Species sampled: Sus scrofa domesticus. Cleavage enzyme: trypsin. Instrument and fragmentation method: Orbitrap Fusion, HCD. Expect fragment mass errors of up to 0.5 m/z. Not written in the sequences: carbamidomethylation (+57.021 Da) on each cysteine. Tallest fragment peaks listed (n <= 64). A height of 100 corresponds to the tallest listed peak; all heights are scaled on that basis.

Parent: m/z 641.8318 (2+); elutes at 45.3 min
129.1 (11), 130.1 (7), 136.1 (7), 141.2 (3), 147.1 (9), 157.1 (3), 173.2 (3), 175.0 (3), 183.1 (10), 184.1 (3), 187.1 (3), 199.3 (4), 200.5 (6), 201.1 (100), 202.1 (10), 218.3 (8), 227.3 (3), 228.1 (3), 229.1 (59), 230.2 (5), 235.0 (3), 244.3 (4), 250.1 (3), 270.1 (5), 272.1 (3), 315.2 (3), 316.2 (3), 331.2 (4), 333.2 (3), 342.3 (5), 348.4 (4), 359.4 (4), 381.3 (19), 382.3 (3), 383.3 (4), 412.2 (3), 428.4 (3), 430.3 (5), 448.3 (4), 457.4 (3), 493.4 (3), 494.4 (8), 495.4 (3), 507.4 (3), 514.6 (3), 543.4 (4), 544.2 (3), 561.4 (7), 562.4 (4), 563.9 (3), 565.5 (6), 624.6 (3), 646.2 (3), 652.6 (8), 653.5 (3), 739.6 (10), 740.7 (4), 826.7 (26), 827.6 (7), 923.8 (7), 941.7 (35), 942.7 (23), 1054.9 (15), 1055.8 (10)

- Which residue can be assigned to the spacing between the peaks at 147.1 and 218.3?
  Observed difference: 71.2. Matching residue: alanine (A). Residue mass: 71.0.

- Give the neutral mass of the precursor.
  Neutral mass = 2 × (m/z − 1.00728) = 1281.649 Da.

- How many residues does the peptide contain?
  Residues: 12.

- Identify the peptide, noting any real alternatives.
  DLLDSSSALYAK (confident)

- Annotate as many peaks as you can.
  129.1	y(1)-H2O
136.1	immonium Y
147.1	y(1)
201.1	a(2)
218.3	y(2)
229.1	b(2)
342.3	b(3)
381.3	y(3)
382.3	y(3) iso1
457.4	b(4)
494.4	y(4)
495.4	y(4) iso1
565.5	y(5)
652.6	y(6)
653.5	y(6) iso1
739.6	y(7)
740.7	y(7) iso1
826.7	y(8)
827.6	y(8) iso1
941.7	y(9)
942.7	y(9) iso1
1054.9	y(10)
1055.8	y(10) iso1

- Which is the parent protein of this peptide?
  Adhesion G protein-coupled receptor F1 (ADGRF1, A0A4X1V3F9), residues 182 to 193; number of other genes with the same peptide: 12.

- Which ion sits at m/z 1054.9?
  The ion y(10) accounts for m/z 1054.9: the last 10 residues (LDSSSALYAK), charge 1+.

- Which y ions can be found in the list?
  y1, y2, y3, y4, y5, y6, y7, y8, y9 and y10.